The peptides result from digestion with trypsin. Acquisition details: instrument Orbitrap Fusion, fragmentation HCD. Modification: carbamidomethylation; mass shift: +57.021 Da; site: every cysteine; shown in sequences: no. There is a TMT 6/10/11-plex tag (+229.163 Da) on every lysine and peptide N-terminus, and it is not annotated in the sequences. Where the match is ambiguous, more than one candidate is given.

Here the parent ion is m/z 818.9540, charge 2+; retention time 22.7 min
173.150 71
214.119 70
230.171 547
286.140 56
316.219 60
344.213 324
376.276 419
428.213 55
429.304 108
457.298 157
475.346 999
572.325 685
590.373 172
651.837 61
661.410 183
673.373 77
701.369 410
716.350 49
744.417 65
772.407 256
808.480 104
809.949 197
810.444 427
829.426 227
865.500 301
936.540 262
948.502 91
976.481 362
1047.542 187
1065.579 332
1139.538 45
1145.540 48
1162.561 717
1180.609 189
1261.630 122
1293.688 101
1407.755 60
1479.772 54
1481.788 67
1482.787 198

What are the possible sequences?
NLDEAGFADVK
Assignment confidence: high, 99%

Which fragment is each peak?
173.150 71 n/a
214.119 70 n/a
230.171 547 tag ion
286.140 56 ADV internal
316.219 60 a1+
344.213 324 b1+
376.276 419 y1+
428.213 55 n/a
429.304 108 a2+
457.298 157 b2+
475.346 999 y2+
572.325 685 b3+
590.373 172 y3+
651.837 61 n/a
661.410 183 y4+
673.373 77 a4+
701.369 410 b4+
716.350 49 n/a
744.417 65 n/a
772.407 256 b5+
808.480 104 y5+
809.949 197 precursor-H2O++
810.444 427 precursor-NH3++
829.426 227 b6+
865.500 301 y6+
936.540 262 y7+
948.502 91 n/a
976.481 362 n/a
1047.542 187 b8+
1065.579 332 y8+
1139.538 45 n/a
1145.540 48 b9-NH3+
1162.561 717 b9+
1180.609 189 y9+
1261.630 122 b10+
1293.688 101 y10+
1407.755 60 n/a
1479.772 54 n/a
1481.788 67 n/a
1482.787 198 n/a

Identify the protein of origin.
WW domain-containing protein (CHLRE_10g421950v5, A0A2K3D995), residues 298 to 308.